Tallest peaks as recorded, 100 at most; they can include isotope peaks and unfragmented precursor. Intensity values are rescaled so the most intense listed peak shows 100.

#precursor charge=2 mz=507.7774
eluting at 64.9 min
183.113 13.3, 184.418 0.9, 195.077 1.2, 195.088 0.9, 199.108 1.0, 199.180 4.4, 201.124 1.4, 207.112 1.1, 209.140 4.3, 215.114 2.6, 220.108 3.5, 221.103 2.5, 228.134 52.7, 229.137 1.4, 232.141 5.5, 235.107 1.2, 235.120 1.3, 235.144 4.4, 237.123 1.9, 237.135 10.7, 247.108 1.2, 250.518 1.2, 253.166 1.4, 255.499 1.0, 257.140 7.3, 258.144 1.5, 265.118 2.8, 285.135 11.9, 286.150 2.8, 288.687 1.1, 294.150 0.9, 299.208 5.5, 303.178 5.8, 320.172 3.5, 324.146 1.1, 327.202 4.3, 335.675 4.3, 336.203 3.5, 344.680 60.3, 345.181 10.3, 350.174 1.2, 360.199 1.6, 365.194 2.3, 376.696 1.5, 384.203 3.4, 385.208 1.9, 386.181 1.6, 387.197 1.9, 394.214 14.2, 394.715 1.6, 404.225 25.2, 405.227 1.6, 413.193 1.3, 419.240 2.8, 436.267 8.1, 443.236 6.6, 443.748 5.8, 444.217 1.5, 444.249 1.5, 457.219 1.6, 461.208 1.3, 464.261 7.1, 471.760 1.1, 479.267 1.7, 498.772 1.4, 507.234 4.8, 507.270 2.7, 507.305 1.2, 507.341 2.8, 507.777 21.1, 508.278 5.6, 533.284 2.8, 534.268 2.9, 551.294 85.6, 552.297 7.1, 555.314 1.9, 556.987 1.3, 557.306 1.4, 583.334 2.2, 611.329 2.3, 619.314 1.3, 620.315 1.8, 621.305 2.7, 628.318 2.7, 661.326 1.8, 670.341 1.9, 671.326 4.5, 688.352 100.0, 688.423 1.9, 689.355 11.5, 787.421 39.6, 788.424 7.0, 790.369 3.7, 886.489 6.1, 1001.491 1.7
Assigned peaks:
m/z 209.140: VH-28 internal
m/z 215.114: y(2)-17
m/z 228.134: b(3)
m/z 229.137: b(3)+i
m/z 232.141: y(2)
m/z 237.135: VH internal
m/z 257.140: HF-28 internal
m/z 258.144: HF-28 internal+i
m/z 285.135: HF internal
m/z 286.150: y(3)-17
m/z 299.208: a(4)
m/z 303.178: y(3)
m/z 327.202: b(4)
m/z 335.675: y(6)-18(2+)
m/z 336.203: VVH internal
m/z 344.680: y(6)(2+)
m/z 345.181: y(6)(2+)+i
m/z 384.203: VHF internal
m/z 385.208: VHF internal+i
m/z 386.181: HFT internal
m/z 387.197: y(4)-17
m/z 394.214: y(7)(2+)
m/z 394.715: y(7)(2+)+i
m/z 404.225: y(4)
m/z 405.227: y(4)+i
m/z 436.267: a(5)
m/z 443.748: y(8)(2+)
m/z 444.249: y(8)(2+)+i
m/z 457.219: HFTA internal
m/z 464.261: b(5)
m/z 479.267: y(9)(2+)
m/z 498.772: prec-18(2+)
m/z 507.777: prec(2+)
m/z 508.278: prec(2+)+i
m/z 533.284: y(5)-18
m/z 534.268: y(5)-17
m/z 551.294: y(5)
m/z 552.297: y(5)+i
m/z 583.334: a(6)
m/z 611.329: b(6)
m/z 670.341: y(6)-18
m/z 671.326: y(6)-17
m/z 688.352: y(6)
m/z 689.355: y(6)+i
m/z 787.421: y(7)
m/z 788.424: y(7)+i
m/z 886.489: y(8)
Potential peptides:
- GAVVHFTAGR, 99%
Error: -0.4 ppm; Cleavages seen: 8 of 9; Protein: N-acetylmuramoyl-L-alanine amidase (CT1225, Q8KD30); Species: Chlorobaculum tepidum; Observed mass: 1013.540 Da

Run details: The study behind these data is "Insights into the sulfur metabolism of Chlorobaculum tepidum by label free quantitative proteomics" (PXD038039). The biological source of the sample is Chlorobaculum tepidum TLS. Recorded for this sample: material: whole cell lysate; time: 20 hours post incubation. enzyme=trypsin. The fragmentation method was HCD.